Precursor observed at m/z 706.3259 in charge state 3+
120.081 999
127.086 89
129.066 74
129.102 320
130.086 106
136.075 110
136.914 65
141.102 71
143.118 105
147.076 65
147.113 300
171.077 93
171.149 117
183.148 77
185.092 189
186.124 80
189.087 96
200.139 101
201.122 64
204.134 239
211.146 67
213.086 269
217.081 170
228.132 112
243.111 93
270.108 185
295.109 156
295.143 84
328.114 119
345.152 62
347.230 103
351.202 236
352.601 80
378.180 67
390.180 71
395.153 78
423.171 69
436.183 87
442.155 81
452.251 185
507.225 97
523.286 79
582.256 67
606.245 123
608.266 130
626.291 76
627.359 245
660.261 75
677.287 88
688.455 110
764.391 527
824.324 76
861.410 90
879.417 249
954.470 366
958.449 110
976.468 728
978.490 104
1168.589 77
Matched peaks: F immonium 120.08, internal AG 129.07, y1-H2O 129.10, y1-NH3 130.09, y1 147.11, internal PS 185.09, y2-H2O 186.12, a2 189.09, y2 204.13, internal PD 213.09, b2 217.08, b3-H2O 270.11, internal M[+15.9949]F 295.11, y3 351.20, internal AM[+15.9949]FG 423.17, b5-NH3 442.16, y4 452.25, y5 523.29, b6 606.25, b7-NH3 660.26, b7 677.29, y8 764.39, b8 824.32, y9-H2O 861.41, y9 879.42, y10 976.47
Peptide call: TDAGNFAM[+15.9949]FGIPDGPSATFGK
Certainty: very strong
Also possible: nothing close
Mods: oxidation on M8 | Formula: C94H137N23O31S | Calculated mass: 2115.9572 Da | Mass error: -0.6 ppm | Neutral mass: 2115.956 Da | Residues the ladder does not order: T1-D2, A3-F6, F9-I11, G14-S16

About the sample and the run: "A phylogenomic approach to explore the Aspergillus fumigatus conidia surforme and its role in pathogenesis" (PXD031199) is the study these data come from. Recorded for this sample: material: conidial surface peptides (trypsin shaving); medium: potato dextrose agar. The sample was digested using trypsin. The mass spectrometer was Q Exactive HF.